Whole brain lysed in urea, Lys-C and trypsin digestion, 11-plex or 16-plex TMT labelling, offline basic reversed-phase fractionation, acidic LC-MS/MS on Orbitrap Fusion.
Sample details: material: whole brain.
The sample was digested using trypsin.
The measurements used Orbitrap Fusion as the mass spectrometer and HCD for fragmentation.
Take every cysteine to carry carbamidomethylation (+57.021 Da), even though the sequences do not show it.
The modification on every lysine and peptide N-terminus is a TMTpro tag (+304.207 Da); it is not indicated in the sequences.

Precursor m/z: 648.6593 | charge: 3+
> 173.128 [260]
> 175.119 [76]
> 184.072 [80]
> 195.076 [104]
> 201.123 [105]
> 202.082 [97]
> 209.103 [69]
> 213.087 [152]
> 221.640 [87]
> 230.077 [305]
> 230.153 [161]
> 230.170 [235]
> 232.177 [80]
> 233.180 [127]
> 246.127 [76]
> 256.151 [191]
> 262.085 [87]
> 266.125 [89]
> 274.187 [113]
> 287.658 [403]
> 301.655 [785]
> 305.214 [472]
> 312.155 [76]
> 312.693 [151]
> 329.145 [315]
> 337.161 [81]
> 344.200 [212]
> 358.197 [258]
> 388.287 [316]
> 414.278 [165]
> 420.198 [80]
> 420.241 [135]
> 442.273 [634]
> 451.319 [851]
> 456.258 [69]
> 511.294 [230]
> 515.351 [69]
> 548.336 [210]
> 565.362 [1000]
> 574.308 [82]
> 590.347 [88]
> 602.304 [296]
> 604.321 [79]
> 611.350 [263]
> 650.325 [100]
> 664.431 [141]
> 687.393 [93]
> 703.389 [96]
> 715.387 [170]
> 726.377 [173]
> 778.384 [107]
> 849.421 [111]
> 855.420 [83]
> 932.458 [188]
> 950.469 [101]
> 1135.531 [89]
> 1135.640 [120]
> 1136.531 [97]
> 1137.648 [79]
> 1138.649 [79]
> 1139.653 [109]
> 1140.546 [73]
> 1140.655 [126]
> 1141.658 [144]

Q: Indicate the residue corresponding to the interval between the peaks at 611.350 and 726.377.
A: For a gap of 115.027, the match is aspartate (D), with residue mass 115.027.

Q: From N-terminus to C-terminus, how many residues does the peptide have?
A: 10 amino acid residues.

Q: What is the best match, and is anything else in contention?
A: {"HCLLTCEDCK": "99%"}

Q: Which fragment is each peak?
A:
b1(2+)	221.640
b2(2+)	301.655
cleaved tag	305.214
b3(2+)	358.197
a1	414.278
b1	442.273
y1	451.319
b5-18(2+)	456.258
a2	574.308
b2	602.304
y2	611.350
a3	687.393
b3	715.387
y3	726.377
y4	855.420

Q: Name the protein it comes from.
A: OCIA domain-containing protein 1 (Ociad2, A0ABK0L9E1), residues 258 to 267.

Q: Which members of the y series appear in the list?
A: y1, y2, y3 and y4.

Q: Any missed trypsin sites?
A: No missed cleavages.

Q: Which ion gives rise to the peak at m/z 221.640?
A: The peak at m/z 221.640 is b1(2+): the first residue (H), charge 2+.